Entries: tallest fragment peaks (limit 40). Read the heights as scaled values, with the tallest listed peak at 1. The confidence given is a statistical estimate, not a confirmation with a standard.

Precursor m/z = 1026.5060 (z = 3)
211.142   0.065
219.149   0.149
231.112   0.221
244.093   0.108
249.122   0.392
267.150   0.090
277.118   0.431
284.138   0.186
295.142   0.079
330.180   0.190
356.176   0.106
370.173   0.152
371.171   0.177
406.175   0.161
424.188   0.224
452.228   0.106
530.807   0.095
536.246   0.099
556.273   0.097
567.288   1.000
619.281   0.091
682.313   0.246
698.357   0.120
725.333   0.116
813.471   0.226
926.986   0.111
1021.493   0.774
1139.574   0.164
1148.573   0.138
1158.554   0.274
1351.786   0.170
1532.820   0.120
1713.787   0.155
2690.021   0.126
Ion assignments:
* 567.288 = y5
* 682.313 = y6 +N(deam)
* 1021.493 = y9 +PEL
* 1158.554 = y10 +H
* 1148.573 = y20(2+)
* 277.118 = b2 +EF
* 424.188 = b3 +F
* 1139.574 = y20-H2O(2+)
* 406.175 = b3-H2O
* 249.122 = a2
* 244.093 = internal DQ
* 267.150 = internal FF-CO
* 284.138 = internal PW
* 295.142 = internal FF
* 371.171 = internal PWS
Sequences that fit:
#1 EFFVTSAPWSVIDQQAIHPELN(deam)GATYR [0.90]
Calculated mass: 3076.4931 Da; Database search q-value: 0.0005; Protein's organism: Homo sapiens; Order taken from the database: E1-F2, V4-A7, P8-I17, P19-L21, G23-R27

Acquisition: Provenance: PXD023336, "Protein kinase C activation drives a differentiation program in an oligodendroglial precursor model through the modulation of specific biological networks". Sample source (organism): Homo sapiens. Conditions of this sample: strain: MO3.13 oligodendroglial cell line; material: cells; treatment: untreated control; medium: DMEM high glucose with 10% FBS. Digestion was done with trypsin. Acquired on Q Exactive with HCD.